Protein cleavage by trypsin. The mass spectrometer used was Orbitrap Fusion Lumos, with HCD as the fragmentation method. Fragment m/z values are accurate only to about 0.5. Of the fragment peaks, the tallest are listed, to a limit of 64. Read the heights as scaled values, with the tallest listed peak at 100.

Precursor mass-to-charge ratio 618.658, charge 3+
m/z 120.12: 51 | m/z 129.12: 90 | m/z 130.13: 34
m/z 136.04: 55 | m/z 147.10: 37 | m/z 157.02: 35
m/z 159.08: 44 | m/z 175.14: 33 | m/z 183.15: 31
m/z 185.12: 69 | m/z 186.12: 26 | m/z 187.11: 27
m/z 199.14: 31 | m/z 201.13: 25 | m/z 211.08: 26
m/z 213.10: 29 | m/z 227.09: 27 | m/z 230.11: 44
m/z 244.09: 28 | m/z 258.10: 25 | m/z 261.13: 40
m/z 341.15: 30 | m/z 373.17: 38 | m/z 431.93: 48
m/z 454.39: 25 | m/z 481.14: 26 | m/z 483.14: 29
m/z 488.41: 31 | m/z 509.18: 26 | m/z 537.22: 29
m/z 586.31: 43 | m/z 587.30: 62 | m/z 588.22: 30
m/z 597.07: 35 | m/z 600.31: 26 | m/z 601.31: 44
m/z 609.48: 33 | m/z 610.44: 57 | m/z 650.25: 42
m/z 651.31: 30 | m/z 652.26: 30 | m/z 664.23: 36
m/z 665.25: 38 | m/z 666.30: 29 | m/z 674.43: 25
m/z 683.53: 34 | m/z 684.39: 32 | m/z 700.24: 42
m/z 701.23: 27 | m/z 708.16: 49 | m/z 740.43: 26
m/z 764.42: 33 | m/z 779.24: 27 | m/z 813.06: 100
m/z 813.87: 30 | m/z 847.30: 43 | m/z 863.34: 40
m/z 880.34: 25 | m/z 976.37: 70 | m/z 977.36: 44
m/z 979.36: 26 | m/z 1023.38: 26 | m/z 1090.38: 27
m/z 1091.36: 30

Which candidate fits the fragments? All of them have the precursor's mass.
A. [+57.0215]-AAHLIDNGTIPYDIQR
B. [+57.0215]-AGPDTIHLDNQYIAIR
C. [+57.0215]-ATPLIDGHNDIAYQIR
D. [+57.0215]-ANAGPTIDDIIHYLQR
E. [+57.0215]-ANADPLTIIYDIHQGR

Option C.

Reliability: highly likely
Identified fragments: 129.12 (b1), 136.04 (immonium Y), 157.02 (y1-18), 175.14 (y1), 230.11 (b2), 431.93 (b8^2+), 537.22 (b10-18^2+), 650.25 (y5), 708.16 (y12^2+), 764.42 (y13^2+), 813.06 (y14^2+), 863.34 (y15^2+), 976.37 (b9), 977.36 (b9 isotope), 1091.36 (b10)